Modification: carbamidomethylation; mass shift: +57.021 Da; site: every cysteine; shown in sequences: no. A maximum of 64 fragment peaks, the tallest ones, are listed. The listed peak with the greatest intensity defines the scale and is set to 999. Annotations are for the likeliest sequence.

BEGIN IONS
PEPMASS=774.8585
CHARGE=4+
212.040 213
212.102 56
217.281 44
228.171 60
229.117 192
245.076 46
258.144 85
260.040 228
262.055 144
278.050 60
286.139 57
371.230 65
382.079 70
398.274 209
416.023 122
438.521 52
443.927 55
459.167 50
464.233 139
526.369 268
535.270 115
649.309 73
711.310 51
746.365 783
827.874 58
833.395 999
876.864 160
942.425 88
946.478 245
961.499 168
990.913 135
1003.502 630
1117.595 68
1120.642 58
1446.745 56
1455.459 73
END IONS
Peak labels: nothing assigned
Interpretation: unassigned
Precursor neutral mass: 3095.405 Da

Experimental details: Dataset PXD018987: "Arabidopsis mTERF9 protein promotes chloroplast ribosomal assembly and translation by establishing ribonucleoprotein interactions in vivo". Taxon: Arabidopsis thaliana. The measurements were made on Q Exactive.